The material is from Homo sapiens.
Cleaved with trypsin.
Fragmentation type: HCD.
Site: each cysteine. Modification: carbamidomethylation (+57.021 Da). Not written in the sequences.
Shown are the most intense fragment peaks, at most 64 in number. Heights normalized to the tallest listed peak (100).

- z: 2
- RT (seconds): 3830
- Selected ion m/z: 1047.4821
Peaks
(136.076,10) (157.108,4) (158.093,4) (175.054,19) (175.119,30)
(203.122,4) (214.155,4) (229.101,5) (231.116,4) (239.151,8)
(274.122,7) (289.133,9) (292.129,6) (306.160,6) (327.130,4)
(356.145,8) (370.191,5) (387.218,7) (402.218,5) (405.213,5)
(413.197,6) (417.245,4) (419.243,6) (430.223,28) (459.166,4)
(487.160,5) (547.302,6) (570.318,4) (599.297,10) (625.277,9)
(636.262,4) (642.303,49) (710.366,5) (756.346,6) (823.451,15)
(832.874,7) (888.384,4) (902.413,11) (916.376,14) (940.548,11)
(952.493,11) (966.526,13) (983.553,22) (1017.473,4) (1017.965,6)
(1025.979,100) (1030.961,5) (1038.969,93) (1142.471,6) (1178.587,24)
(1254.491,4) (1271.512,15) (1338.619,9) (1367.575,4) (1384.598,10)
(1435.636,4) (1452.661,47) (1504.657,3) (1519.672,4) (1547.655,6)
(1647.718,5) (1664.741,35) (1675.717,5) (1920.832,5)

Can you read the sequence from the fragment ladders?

The precursor at m/z 1047.4821, charge 2+, has a neutral mass of 2092.950 Da.

The y series is read from the C-terminus and starts from water plus a proton (19.018):
y1 175.119: +156.101 = R
y2 306.160: +131.041 = M
y3 419.243: +113.083 = L/I
y4 547.302: +128.059 = Q
y5 710.366: +163.064 = Y
y6 823.451: +113.085 = L/I
y7 952.493: +129.042 = E
y9 1178.587: +226.094 = tentatively E + P, order unknown
y10 1338.619: +160.032 = C(+57.02)
y11 1452.661: +114.042 = N
y13 1664.741: +212.080 = tentatively D + P, order unknown
What remains between the final y ion and the whole peptide (MH+)? 429.22 = an open gap

Beginning at a proton (1.007), read the b ions from the N-terminus:
b? 175.054: +174.047 = maybe S + S
b? 274.122: +99.068 = V
b? 430.223: +156.101 = R
b? 642.303: +212.080 = tentatively D + P, order unknown
b? 756.346: +114.043 = N
b? 916.376: +160.030 = C(+57.02)
b? 1142.471: +226.095 = tentatively E + P, order unknown
b? 1271.512: +129.041 = E
b? 1384.598: +113.086 = L/I
b? 1547.655: +163.057 = Y
b? 1675.717: +128.062 = Q
From the final b ion to the whole peptide (MH+ minus water): 400.23 = an open gap

Putting the steps together: [174.047]VR[212.080]NC[226.095]ELYQLMR. This is not a full sequence. L stands for leucine or isoleucine, which have the same mass.

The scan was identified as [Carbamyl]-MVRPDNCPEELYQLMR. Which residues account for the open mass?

174.047 Da is [Carbamyl]-M, whose residues add up to 174.046.
212.080 Da is PD, whose residues add up to 212.080.
226.095 Da is PE, whose residues add up to 226.095.
Calculated mass 2092.949 Da; observed 2092.950 Da.

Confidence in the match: 99%
Matched peaks:
m/z 136.076: Imm-Y
m/z 157.108: y1-H2O
m/z 158.093: y1-NH3
m/z 175.054: b1
m/z 175.119: y1
m/z 274.122: b2
m/z 289.133: y2-NH3
m/z 292.129: YQ internal
m/z 306.160: y2
m/z 327.130: PDN internal
m/z 356.145: PEE internal
m/z 402.218: y3-NH3
m/z 405.213: LYQ internal
m/z 413.197: b3-NH3
m/z 419.243: y3
m/z 430.223: b3
m/z 487.160: PDNC internal
m/z 547.302: y4
m/z 625.277: b5-NH3
m/z 636.262: b10(2+)
m/z 642.303: b5
m/z 710.366: y5
m/z 756.346: b6
m/z 823.451: y6
m/z 832.874: y13(2+)
m/z 888.384: a7
m/z 902.413: y14-NH3(2+)
m/z 916.376: b7
m/z 952.493: y7
m/z 1038.969: p-NH3(2+)
m/z 1142.471: b9
m/z 1178.587: y9
m/z 1254.491: b10-NH3
m/z 1271.512: b10
m/z 1338.619: y10
m/z 1367.575: b11-NH3
m/z 1384.598: b11
m/z 1435.636: y11-NH3
m/z 1452.661: y11
m/z 1519.672: a12
m/z 1547.655: b12
m/z 1647.718: y13-NH3
m/z 1664.741: y13
m/z 1675.717: b13